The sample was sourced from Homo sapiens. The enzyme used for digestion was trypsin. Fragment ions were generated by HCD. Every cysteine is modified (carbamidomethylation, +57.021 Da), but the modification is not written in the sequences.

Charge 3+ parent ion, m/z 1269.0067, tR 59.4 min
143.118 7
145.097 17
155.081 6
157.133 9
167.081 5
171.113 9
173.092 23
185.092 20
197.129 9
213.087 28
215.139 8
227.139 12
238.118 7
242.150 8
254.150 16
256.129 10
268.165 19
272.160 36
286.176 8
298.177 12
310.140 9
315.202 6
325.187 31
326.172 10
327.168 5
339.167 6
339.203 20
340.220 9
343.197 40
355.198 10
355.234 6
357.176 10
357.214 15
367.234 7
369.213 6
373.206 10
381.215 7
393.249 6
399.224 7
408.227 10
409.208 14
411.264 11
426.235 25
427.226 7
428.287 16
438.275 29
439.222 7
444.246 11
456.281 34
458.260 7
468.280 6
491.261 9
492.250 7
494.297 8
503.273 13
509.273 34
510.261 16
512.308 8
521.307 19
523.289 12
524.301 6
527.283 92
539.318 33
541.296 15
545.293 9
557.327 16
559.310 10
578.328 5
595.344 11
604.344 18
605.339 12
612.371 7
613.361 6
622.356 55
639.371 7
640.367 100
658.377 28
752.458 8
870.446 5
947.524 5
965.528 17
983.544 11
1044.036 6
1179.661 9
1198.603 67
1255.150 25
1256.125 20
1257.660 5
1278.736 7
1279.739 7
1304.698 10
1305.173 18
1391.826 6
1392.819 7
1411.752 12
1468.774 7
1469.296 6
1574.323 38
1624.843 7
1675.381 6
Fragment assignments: 503.273 = y_4, 1044.036 = y_18++, 1198.603 = y_21++ +PPD, 1255.150 = y_22++ +L, 1411.752 = y_25++ +TLV, 1574.323 = y_28++ +PDI, 1624.843 = y_29++ +T, 1675.381 = y_30++ +T, 173.092 = b_2 +TA, 272.160 = b_3 +V, 343.197 = b_4 +A, 456.281 = b_5 +L, 557.327 = b_6 +T, 658.377 = b_7 +T, 870.446 = b_9 +PD, 983.544 = b_10 +I, 155.081 = b_2-H2O, 254.150 = b_3-H2O, 325.187 = b_4-H2O, 438.275 = b_5-H2O, 539.318 = b_6-H2O, 640.367 = b_7-H2O, 965.528 = b_10-H2O, 1179.661 = b_12-H2O, 1278.736 = b_13-H2O, 1391.826 = b_14-H2O, 145.097 = a_2, 315.202 = a_4, 428.287 = a_5, 143.118 = int. AV-CO, 171.113 = int. AV, 185.092 = int. PD-CO, 197.129 = int. LT-H2O, 213.087 = int. PD, 215.139 = int. LT, 242.150 = int. IQ, 268.165 = int. ALT-H2O, 286.176 = int. ALT, 310.140 = int. PPD, 326.172 = int. PDI, 355.234 = int. AVAL, 409.208 = int. PPDV, 639.371 = int. PDITLV, 1279.739 = b_13-H2O isotope, 1392.819 = b_14-H2O isotope
Best candidate: TAVALTTPDITLVLPPDVIQQEASALREETEAWAR
P(correct): 0.90
Close rivals: n/a
Calculated monoisotopic mass: 3803.9945 Da | Error: +1.0 ppm | Share of listed intensity explained: 55% | Backbone bonds with an ion: 12 of 34 | From protein: Polyamine deacetylase HDAC10 (HDAC10, Q969S8) | Location: 412-446 | Protein's organism: Homo sapiens | Neutral mass: 3803.998 Da | Stretches of unproven order: T1-A2, P8-D9, T11-V13, P15-D17, V18-E31, A32-R35